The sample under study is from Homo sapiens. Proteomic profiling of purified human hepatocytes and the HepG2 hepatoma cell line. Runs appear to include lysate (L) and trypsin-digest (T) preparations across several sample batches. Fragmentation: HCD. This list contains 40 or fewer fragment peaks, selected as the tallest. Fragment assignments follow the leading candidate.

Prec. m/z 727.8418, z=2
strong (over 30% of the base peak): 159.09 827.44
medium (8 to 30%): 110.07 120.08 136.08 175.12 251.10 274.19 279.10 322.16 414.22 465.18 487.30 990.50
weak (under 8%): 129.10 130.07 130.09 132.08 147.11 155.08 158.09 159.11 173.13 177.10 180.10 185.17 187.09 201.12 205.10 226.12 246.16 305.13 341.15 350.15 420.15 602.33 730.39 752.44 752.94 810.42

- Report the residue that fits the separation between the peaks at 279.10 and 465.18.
  The gap amounts to 186.08; the matching residue is tryptophan (W) at residue mass 186.08.

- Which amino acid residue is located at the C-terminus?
  It is arginine (R).

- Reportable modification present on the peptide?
  The answer is no.

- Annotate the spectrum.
  y1 (175.12) | y2 (246.16) | y4 (487.30) | y5 (602.33) | y6 (730.39) | y7 (827.44) | y7^2 (414.22) | y8 (990.50) | b2 (279.10) | b3 (465.18) | y1-NH3 (158.09) | y7-NH3 (810.42) | a2 (251.10) | int PQ (226.12) | int YW-CO (322.16) | int PQD (341.15) | int YW (350.15) | imm. Y (136.08) | imm. W (159.09)

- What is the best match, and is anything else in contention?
  DYWYPQDLQAR [very high]